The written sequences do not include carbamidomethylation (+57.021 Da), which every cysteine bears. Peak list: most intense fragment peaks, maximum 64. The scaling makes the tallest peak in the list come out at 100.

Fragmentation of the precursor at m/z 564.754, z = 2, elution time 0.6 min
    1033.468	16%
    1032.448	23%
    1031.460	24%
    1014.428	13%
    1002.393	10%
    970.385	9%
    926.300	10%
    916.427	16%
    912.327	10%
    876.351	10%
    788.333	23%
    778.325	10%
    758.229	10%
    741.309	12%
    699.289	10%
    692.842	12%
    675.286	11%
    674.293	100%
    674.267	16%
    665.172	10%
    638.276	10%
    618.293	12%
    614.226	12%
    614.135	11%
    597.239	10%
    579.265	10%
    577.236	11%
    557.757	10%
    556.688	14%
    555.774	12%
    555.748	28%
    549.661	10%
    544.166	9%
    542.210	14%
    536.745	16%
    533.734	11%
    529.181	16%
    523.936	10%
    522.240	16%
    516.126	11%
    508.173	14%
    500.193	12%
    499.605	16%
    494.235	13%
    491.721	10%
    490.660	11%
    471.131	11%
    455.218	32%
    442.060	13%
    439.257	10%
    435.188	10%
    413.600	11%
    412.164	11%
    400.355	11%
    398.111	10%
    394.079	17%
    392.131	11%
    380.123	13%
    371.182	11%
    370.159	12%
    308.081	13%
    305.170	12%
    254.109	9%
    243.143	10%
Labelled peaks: 577.236: y_5 | 674.293: y_6 | 788.333: y_7 | 916.427: y_8 | 1031.460: y_9 | 455.218: b_4 | 1014.428: y_9-17 | 778.325: b_7-18 | 555.748: precursor-18^2+
Possible sequences:
  PDKNPDEGEK (prob. 99%)
Molecular formula: C46H73N13O20
Theoretical neutral mass: 1127.5095 Da
Bond coverage: 5 of 9
Neutral mass: 1127.493 Da

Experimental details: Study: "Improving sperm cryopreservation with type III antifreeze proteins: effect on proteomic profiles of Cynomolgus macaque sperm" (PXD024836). The sample was digested using trypsin. Instrument of acquisition: timsTOF Pro.